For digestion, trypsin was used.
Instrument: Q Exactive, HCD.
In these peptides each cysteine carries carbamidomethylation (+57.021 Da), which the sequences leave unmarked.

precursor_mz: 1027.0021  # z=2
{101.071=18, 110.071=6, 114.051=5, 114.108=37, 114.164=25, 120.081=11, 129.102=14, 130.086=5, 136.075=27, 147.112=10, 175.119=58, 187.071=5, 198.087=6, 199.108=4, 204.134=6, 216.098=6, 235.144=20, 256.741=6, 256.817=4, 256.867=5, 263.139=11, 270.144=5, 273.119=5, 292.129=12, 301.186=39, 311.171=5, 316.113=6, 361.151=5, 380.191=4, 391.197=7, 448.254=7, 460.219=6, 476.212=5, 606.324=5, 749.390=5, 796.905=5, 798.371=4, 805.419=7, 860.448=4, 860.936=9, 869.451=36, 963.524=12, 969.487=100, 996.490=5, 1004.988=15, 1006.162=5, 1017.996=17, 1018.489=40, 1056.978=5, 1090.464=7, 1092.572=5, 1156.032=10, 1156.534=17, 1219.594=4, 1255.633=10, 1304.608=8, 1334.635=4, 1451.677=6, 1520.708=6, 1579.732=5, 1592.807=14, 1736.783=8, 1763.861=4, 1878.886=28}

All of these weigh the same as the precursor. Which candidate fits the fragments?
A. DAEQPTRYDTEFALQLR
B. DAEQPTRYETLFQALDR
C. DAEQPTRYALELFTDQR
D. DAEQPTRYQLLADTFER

B
b and y ions that find a matching peak: 10 for A, 16 for B, 10 for C and 10 for D.

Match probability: 0.99
Assigned peaks:
101.07: Imm-Q
120.08: Imm-F
136.08: Imm-Y
175.12: y_1+
187.07: b_2+
199.11: int(PT)
273.12: y_2-NH3+
316.11: b_3+
749.39: y_6+
796.91: y_13-NH3++
798.37: b_7+
805.42: y_13++
860.45: y_14-H2O++
860.94: y_14-NH3++
869.45: y_14++
963.52: y_8+
969.49: y_16++
1018.00: p-H2O++
1018.49: p-NH3++
1092.57: y_9+
1255.63: y_10+
1304.61: b_11+
1451.68: b_12+
1579.73: b_13+
1592.81: y_13-NH3+
1763.86: b_15+
1878.89: b_16+